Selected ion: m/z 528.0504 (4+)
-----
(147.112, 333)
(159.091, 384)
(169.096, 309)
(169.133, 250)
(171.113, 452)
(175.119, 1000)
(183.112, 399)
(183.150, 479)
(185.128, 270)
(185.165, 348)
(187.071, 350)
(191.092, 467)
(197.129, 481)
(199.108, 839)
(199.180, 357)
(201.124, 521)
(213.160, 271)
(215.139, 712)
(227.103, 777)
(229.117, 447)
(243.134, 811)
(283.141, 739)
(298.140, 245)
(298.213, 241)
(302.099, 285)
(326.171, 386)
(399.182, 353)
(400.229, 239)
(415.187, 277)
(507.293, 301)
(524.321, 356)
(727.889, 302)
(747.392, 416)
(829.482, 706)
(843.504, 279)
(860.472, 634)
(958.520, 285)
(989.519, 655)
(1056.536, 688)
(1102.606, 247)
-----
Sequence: KLPGQIQEILELEDEVKK, probability 90%
Modified residues: none; Protein match: Glutamine--fructose-6-phosphate aminotransferase [isomerizing] (glmS4, A0ABY3Z5U5); Protein's organism: Streptomyces rimosus; Order taken from the database: K1-Q5, I6-I9, E13-K17
Ions assigned: y1 at 147.11 | b5-17 at 507.29 | b5 at 524.32 | y12-18^2 at 727.89 | y6 at 747.39 | y7 at 860.47 | y8 at 989.52 | y9 at 1102.61

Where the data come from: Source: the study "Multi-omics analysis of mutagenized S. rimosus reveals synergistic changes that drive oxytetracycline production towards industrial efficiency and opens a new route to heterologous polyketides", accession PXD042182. Organism of origin: Streptomyces rimosus subsp. rimosus. Sample conditions: material: cells. The digest was prepared with trypsin. MS used: Q Exactive HF. These are deconvoluted peaks, so an ion of higher charge, the precursor included, can appear at its 1+ m/z.